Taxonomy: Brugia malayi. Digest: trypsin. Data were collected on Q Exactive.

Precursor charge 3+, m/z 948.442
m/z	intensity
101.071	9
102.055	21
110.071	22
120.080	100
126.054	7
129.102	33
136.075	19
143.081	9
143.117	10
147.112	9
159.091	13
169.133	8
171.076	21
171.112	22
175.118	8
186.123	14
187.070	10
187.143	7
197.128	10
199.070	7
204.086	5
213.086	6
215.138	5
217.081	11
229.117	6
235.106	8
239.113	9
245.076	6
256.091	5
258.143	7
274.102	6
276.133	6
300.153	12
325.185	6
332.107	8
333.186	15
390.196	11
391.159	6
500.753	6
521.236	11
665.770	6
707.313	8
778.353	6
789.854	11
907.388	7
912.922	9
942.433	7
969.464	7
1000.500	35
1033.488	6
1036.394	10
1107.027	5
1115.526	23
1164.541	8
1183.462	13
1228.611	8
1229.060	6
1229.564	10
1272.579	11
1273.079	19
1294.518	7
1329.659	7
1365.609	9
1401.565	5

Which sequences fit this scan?
LGESEDFQIFVGKVEEEEAWMNEK 0.99

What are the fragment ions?
120.080 is immonium F; 129.102 is y1-H2O; 171.112 is b2; 102.055 is immonium E; 1273.079 is y21++ isotope; 159.091 is immonium W; 300.153 is b3; 390.196 is y3; 789.854 is y13++; 521.236 is y4; 1272.579 is y21++; 143.117 is a2; 1229.564 is y20++ isotope; 1365.609 is y23++; 912.922 is y15++; 147.112 is y1; 101.071 is immonium Q; 1164.541 is y19++; 332.107 is int(SED); 707.313 is y5; 1294.518 is y10; 258.143 is y2-H2O; 969.464 is y16++; 907.388 is y7; 942.433 is precursor-H2O+++; 391.159 is int(DFQ); 1229.060 is y20++; 274.102 is int(GES); 778.353 is y6; 256.091 is int(GES-H2O); 1107.027 is y18++

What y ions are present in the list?
y1, y3, y4, y5, y6, y7, y10, y13, y15, y16, y18, y19, y20, y21 and y23.

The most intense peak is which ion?
Identity of m/z 120.080: immonium F - the immonium ion of phenylalanine.